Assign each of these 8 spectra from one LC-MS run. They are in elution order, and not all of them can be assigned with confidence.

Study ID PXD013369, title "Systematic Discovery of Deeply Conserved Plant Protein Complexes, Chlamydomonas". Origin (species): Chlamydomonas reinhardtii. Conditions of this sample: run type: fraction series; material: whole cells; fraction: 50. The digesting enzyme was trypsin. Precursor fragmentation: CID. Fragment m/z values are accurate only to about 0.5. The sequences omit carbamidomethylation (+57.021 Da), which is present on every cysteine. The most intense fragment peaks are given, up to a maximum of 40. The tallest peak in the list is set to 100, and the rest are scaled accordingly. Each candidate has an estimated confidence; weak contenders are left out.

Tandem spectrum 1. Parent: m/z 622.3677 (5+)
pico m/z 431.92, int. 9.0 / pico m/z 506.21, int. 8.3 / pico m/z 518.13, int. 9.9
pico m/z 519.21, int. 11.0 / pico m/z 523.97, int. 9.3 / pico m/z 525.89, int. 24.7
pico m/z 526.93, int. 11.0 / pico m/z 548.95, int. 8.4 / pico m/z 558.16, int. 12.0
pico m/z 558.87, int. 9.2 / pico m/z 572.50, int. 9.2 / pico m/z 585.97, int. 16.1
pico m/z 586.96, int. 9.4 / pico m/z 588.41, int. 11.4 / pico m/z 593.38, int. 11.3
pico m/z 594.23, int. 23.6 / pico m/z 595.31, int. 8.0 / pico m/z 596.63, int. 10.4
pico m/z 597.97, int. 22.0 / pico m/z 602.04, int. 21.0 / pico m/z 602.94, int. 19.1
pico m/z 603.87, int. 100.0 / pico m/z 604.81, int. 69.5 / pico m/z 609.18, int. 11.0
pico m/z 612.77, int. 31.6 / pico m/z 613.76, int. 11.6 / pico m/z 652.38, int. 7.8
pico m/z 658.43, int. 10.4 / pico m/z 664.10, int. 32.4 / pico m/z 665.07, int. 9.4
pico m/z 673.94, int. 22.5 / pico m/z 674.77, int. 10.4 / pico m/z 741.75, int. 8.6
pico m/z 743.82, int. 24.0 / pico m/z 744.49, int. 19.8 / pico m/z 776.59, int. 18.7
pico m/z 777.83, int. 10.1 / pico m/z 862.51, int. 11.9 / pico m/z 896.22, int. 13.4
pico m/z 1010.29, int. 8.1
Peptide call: AAAAKPAAPKPAAAKPAAPQPAAPKPAAPKPGPK picked at isotope +2, good, 90%
Mods: none
Measured neutral mass: 3106.802 Da (M+2 peak)
Assigned peaks:
m/z 862.51: y(9)+
m/z 431.92: y(9)++
m/z 776.59: y(16)++
m/z 896.22: y(19)++
m/z 597.97: y(19)+++
m/z 652.38: b(8)+
m/z 558.87: b(13)++
m/z 658.43: b(15)++
m/z 1010.29: b(23)++
m/z 594.23: b(20)+++ or b(14)++
m/z 664.10: y(14)++ or y(21)+++

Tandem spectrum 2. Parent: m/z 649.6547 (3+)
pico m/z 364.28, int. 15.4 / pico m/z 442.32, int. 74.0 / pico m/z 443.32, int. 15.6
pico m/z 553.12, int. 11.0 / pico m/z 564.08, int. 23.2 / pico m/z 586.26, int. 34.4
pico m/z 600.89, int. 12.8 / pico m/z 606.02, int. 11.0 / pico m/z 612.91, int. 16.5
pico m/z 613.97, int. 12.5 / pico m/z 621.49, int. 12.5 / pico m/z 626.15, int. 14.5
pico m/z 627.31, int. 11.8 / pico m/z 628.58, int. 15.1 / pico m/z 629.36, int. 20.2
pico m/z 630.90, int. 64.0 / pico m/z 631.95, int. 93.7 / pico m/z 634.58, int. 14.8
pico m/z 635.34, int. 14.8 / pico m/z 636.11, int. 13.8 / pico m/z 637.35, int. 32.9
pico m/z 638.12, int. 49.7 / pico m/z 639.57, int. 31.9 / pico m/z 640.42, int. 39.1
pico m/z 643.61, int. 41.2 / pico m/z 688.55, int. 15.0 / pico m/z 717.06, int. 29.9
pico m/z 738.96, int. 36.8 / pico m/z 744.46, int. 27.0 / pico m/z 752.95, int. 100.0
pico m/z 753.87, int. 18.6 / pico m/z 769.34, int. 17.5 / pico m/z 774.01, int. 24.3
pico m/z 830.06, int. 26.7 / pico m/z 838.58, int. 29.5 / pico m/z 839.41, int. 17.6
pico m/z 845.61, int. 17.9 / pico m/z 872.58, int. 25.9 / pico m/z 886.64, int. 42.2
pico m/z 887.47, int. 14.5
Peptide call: NRENPSAYGTEREPGLR picked at isotope +1, firm, 99%
Mods: none
Measured neutral mass: 1945.942 Da (M+1 peak)
Assigned peaks:
m/z 442.32: y(4)+
m/z 717.06: y(13)++
m/z 774.01: y(14)++
m/z 838.58: y(15)++
m/z 769.34: b(7)+
m/z 688.55: b(12)++
m/z 752.95: b(13)++
m/z 886.64: b(16)++
m/z 643.61: parent-H2O+++
m/z 443.32: y(4)+ isotope

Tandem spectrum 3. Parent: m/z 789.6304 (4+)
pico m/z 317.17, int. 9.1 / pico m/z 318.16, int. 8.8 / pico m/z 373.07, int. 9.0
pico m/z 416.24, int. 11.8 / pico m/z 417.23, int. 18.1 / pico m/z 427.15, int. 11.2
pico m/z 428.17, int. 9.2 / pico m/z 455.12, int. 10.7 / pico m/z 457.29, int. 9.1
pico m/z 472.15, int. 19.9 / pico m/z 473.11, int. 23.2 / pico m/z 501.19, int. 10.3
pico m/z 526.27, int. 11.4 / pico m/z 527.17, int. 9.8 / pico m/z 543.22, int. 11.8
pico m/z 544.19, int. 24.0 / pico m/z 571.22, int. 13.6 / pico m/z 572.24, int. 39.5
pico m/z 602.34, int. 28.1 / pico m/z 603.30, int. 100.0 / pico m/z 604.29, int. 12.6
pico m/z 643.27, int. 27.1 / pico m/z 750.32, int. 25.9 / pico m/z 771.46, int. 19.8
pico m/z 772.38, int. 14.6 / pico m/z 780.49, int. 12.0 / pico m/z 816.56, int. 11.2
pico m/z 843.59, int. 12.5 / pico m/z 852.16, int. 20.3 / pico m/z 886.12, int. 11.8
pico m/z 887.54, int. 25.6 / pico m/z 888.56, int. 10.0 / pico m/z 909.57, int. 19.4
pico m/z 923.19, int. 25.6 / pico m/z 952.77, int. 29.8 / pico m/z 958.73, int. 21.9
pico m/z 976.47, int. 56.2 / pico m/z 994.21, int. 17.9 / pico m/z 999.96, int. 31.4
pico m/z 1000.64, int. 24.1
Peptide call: SAAAEAKPEAN(deam)GAAAAAAATEAKPAEDEKEGEK, fair, 65%; or anything else, speculative, 35%
Measured neutral mass: 3154.492 Da
Assigned peaks:
m/z 852.16: y(16)++
m/z 887.54: y(17)++
m/z 923.19: y(18)++
m/z 958.73: y(19)++
m/z 994.21: y(20)++
m/z 952.77: y(29)+++
m/z 976.47: y(30)+++
m/z 999.96: y(31)+++
m/z 501.19: b(6)+
m/z 572.24: y(5)-H2O+
m/z 909.57: y(28)+++ or b(10)-NH3+

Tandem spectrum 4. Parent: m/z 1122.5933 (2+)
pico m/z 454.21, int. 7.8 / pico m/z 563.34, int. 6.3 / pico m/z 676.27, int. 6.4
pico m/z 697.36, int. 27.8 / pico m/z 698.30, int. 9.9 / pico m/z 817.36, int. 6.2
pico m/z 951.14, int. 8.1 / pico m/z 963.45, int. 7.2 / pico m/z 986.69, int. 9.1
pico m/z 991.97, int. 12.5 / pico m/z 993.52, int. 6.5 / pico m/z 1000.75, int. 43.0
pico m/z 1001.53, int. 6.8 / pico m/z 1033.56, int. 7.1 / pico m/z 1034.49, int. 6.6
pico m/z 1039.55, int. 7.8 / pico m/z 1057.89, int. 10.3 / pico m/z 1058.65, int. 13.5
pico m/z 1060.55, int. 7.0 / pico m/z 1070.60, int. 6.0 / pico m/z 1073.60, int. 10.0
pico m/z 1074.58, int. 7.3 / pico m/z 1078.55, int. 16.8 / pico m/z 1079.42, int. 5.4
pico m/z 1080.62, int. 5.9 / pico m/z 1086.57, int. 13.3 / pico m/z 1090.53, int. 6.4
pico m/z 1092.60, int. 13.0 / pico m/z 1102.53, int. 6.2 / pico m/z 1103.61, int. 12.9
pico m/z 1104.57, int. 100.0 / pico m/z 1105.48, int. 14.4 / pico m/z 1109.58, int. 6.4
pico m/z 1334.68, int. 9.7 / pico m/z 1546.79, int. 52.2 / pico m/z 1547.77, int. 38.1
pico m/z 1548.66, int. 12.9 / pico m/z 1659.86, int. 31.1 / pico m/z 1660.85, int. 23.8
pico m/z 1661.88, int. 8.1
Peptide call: GVGELKPGENQPQPDPEKVPK picked at isotope +1, fair, 80%; or anything else, speculative, 20%
Measured neutral mass: 2243.172 Da (M+1 peak)
Assigned peaks:
m/z 697.36: y(6)+
m/z 1659.86: y(15)+
m/z 1109.58: b(11)+
m/z 1334.68: b(13)+
m/z 1546.79: b(15)+
m/z 1000.75: b(19)++
m/z 454.21: y(4)-NH3+
m/z 963.45: b(10)-H2O+
m/z 1092.60: b(11)-NH3+
m/z 951.14: y(17)++ or b(18)++
m/z 698.30: y(6)+ isotope
m/z 1547.77: b(15)+ isotope
m/z 1660.85: y(15)+ isotope

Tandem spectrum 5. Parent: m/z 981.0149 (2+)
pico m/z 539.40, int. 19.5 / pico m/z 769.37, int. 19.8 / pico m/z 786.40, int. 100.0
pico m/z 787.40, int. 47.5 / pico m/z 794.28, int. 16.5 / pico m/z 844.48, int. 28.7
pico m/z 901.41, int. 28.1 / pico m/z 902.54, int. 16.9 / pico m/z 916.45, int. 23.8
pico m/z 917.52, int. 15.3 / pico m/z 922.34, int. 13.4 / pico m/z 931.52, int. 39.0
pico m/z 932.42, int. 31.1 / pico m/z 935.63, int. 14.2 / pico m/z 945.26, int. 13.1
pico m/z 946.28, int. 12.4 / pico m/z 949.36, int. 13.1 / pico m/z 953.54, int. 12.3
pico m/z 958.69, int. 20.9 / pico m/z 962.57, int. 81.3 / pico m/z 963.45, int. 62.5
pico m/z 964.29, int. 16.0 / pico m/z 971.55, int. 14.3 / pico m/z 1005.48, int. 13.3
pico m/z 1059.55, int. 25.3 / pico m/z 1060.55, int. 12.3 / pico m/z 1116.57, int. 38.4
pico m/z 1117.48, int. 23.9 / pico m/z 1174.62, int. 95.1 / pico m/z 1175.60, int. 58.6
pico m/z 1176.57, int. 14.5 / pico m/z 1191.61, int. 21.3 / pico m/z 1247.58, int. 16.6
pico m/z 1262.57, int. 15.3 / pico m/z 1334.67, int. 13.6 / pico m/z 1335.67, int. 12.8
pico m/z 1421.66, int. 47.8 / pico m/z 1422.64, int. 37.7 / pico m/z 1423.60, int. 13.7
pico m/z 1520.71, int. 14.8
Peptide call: KVVLVSSMGGTDPSNNLNK picked at isotope +1, firm, 99%
Mods: none
Measured neutral mass: 1960.015 Da (M+1 peak)
Assigned peaks:
m/z 786.40: y(7)+
m/z 901.41: y(8)+
m/z 1116.57: y(11)+
m/z 1247.58: y(12)+
m/z 1334.67: y(13)+
m/z 1421.66: y(14)+
m/z 1520.71: y(15)+
m/z 916.45: y(18)++
m/z 539.40: b(5)+
m/z 844.48: b(8)+
m/z 958.69: b(10)+
m/z 1174.62: b(12)+
m/z 769.37: y(7)-NH3+
m/z 1059.55: y(10)+ or b(11)+
m/z 971.55: parent-H2O++
m/z 787.40: y(7)+ isotope
m/z 902.54: y(8)+ isotope
m/z 1117.48: y(11)+ isotope
m/z 1175.60: b(12)+ isotope
m/z 1335.67: y(13)+ isotope
m/z 1422.64: y(14)+ isotope

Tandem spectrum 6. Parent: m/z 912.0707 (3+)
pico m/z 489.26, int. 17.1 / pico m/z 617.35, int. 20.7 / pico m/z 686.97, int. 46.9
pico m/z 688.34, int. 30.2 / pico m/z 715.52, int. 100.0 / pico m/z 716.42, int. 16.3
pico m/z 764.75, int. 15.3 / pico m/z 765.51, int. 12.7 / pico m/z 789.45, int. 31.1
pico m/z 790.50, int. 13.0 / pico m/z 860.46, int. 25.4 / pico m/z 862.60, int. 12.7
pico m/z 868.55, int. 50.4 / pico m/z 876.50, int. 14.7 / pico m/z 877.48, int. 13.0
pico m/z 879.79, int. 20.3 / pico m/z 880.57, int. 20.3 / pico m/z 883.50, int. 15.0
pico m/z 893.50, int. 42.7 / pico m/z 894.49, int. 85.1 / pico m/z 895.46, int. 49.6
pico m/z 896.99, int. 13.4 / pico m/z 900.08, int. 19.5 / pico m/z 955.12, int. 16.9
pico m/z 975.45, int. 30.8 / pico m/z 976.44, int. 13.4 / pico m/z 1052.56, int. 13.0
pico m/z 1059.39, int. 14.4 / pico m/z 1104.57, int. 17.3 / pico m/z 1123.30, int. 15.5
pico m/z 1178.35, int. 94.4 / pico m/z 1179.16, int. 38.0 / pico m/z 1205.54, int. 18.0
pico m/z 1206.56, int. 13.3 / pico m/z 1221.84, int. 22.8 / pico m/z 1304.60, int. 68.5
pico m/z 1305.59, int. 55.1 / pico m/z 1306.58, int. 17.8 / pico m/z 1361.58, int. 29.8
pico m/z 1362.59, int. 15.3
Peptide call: YGASPYWHDGAVGPGNEDATAQGEQR picked at isotope +1, firm, 98%
Mods: none
Measured neutral mass: 2733.190 Da (M+1 peak)
Assigned peaks:
m/z 489.26: y(4)+
m/z 617.35: y(5)+
m/z 688.34: y(6)+
m/z 789.45: y(7)+
m/z 860.46: y(8)+
m/z 975.45: y(9)+
m/z 1104.57: y(10)+
m/z 686.97: y(13)++
m/z 715.52: y(14)++
m/z 764.75: y(15)++
m/z 955.12: y(19)++
m/z 1178.35: y(22)++
m/z 1221.84: y(23)++
m/z 1205.54: b(11)+
m/z 1304.60: b(12)+
m/z 1361.58: b(13)+
m/z 879.79: b(17)++
m/z 1123.30: b(22)++
m/z 1059.39: b(9)-H2O+ or b(21)++
m/z 790.50: y(7)+ isotope
m/z 976.44: y(9)+ isotope
m/z 1206.56: b(11)+ isotope
m/z 1305.59: b(12)+ isotope
m/z 1362.59: b(13)+ isotope

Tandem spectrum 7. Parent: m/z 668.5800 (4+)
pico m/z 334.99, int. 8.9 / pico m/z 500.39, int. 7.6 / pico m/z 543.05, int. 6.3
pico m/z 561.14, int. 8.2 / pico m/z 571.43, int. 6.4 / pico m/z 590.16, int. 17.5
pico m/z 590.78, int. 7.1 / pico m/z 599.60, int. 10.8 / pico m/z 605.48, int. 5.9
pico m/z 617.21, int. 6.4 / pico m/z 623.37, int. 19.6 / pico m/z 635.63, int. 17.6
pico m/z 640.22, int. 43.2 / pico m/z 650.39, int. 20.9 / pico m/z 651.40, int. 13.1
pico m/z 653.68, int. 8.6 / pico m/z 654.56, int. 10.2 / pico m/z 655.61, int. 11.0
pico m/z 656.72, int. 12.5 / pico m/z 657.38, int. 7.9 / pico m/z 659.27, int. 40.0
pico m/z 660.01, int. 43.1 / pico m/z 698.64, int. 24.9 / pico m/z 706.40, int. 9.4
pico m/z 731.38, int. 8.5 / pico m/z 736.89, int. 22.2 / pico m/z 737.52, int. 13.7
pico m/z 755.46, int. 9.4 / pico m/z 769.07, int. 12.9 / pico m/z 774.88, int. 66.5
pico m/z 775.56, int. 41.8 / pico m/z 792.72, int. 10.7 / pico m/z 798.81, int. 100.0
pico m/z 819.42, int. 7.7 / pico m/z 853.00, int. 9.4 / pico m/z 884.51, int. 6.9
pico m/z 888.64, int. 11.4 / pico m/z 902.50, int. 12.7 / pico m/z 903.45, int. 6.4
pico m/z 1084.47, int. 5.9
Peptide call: GGYANDLLVHMHELGHTQGLSHAGR picked at isotope +1, firm, 99%
Mods: none
Measured neutral mass: 2670.291 Da (M+1 peak)
Assigned peaks:
m/z 640.22: y(6)+
m/z 884.51: y(16)++
m/z 590.16: y(16)+++
m/z 698.64: y(19)+++
m/z 736.89: y(20)+++
m/z 774.88: y(21)+++
m/z 798.81: y(22)+++
m/z 853.00: y(23)+++
m/z 775.56: b(14)++
m/z 561.14: b(6)-NH3+ or y(11)++
m/z 623.37: y(6)-NH3+ or y(17)+++

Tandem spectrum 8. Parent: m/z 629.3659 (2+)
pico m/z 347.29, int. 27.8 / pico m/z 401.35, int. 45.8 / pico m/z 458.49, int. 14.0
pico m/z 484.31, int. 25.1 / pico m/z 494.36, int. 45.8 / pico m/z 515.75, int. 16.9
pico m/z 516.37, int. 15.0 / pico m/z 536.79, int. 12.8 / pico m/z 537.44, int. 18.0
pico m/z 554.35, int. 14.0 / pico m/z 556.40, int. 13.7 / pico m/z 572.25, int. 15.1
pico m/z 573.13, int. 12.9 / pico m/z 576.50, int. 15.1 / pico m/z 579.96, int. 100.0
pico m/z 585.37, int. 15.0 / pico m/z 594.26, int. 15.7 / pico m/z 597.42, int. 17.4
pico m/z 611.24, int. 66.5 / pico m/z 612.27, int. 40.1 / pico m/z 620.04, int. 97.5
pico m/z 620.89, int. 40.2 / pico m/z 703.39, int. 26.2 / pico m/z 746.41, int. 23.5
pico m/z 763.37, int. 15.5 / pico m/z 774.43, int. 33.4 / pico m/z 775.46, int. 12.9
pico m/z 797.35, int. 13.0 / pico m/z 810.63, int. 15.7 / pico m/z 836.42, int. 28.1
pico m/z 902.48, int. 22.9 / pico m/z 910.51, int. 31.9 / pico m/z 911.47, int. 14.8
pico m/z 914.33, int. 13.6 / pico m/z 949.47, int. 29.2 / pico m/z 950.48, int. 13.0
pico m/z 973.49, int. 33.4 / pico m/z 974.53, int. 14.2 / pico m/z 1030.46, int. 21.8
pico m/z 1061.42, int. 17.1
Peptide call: ALVAQAADAVSLK picked at isotope +1, firm, 99%
Mods: none
Measured neutral mass: 1256.717 Da (M+1 peak)
Assigned peaks:
m/z 347.29: y(3)+
m/z 703.39: y(7)+
m/z 774.43: y(8)+
m/z 902.48: y(9)+
m/z 973.49: y(10)+
m/z 536.79: y(11)++
m/z 554.35: b(6)+
m/z 910.51: b(10)+
m/z 620.04: parent-H2O++
m/z 775.46: y(8)+ isotope
m/z 911.47: b(10)+ isotope
m/z 974.53: y(10)+ isotope